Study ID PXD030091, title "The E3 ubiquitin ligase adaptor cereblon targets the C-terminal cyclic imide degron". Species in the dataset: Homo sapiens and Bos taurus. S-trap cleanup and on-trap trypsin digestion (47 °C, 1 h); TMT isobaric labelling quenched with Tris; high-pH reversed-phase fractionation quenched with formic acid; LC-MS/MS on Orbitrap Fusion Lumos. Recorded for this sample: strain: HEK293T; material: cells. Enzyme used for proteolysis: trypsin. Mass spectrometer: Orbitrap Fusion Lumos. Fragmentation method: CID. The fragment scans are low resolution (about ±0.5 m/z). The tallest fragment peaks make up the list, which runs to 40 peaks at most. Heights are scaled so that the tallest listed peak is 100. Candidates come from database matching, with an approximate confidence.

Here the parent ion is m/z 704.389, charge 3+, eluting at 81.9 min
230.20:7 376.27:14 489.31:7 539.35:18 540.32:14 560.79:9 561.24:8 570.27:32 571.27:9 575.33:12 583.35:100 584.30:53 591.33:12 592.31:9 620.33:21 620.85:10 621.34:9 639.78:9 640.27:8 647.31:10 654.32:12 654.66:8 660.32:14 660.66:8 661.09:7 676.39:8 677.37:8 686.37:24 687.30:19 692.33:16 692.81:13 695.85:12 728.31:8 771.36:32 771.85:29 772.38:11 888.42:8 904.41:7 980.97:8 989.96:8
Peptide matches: {"[+229.1629]-TPAALAALSLTGSGTPPTAAN": "low"}
Ions assigned: 376.27 = y4 | 560.79 = b10-H2O 2+ | 570.27 = y6 or b4 | 620.33 = b11 2+ | 639.78 = b12-H2O 2+ | 654.32 = y7-NH3 | 692.33 = b13 2+ | 728.31 = y8 | 771.36 = b15 2+ | 980.97 = b20-H2O 2+ | 989.96 = b20 2+